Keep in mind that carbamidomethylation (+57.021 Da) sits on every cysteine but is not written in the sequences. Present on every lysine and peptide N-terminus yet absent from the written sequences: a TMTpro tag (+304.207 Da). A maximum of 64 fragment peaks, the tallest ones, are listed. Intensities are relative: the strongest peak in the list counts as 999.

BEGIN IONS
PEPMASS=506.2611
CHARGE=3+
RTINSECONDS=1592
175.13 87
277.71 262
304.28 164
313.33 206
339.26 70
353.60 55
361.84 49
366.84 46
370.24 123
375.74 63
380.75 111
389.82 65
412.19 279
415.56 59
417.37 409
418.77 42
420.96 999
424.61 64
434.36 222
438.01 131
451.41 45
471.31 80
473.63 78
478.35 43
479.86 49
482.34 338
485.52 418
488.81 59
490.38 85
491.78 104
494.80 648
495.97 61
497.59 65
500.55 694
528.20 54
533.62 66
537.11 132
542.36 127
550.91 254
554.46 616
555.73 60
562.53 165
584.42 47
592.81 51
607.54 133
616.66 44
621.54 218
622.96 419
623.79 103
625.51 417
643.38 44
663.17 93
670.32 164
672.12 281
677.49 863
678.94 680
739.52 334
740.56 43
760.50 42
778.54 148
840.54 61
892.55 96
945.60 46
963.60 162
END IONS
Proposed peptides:
  EQDTNAHLER | almost certain, 99%
Modified residues: only the fixed ones
Elemental formula: C56[13C]7H102N18[15N]2O23
Monoisotopic mass: 1515.7602 Da
Share of listed intensity explained: 61%
Bond coverage: 9 of 9
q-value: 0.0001
Protein match: Myosin, heavy chain 15 (Myh15, E9Q264)
Location: 1763-1772
Species: Mus musculus
Residues the ladder does not order: none
Annotation:
175.13  y1
304.28  y2
417.37  y3
554.46  y4
277.71  y4 2+
625.51  y5
313.33  y5 2+
739.52  y6
370.24  y6 2+
840.54  y7
420.96  y7 2+
478.35  y8 2+
434.36  b1
562.53  b2
677.49  b3
778.54  b4
892.55  b5
963.60  b6
482.34  b6 2+
550.91  b7 2+
607.54  b8 2+
672.12  b9 2+
760.50  b4-H2O
438.01  b5-H2O 2+
945.60  b6-H2O
663.17  b9-H2O 2+
500.55  precursor-H2O 3+
740.56  y6 isotope

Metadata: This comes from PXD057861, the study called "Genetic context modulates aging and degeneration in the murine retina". Origin (species): Mus musculus. Sample details: material: retina; mixed conditions: nine mouse strains at 4, 12 and 18 months, both sexes, plus pooled carrier channel. enzyme=trypsin. Spectra from Orbitrap Eclipse, fragmentation method CID. Expect fragment mass errors of up to 0.5 m/z.